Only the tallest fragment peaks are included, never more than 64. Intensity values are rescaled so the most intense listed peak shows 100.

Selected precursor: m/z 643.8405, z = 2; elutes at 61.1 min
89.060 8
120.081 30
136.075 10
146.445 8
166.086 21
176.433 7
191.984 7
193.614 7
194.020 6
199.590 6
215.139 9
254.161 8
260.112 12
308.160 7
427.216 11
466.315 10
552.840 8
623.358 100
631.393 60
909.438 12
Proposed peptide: [Gln->pyro-Glu]-QTITNDPRLVF, probability 90%
Modified residues: cyclisation to pyroglutamate on the N-terminus
Formula: C58H91N15O18
Theoretical neutral mass: 1285.6667 Da
Mass error: -0.2 ppm
Bond coverage: 4 of 10
Protein match: Collagen alpha-3(VI) chain (COL6A3, P12111)
Residues: 1584-1594
Observed mass: 1285.666 Da
Residues whose order the peaks leave open: Q1-T4, N5-D6, P7-R8, L9-V10
Matched peaks:
120.081	immonium F
166.086	y1
215.139	int(TI)
254.161	int(PR)
308.160	b3-H2O
427.216	b4
466.315	int(PRLV)
631.393	y5
909.438	b8

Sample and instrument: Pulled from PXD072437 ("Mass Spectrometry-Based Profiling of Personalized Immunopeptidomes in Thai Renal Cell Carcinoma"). Taxon: Homo sapiens. No protease step here; the peptides were measured undigested. Which instrument? Q Exactive HF.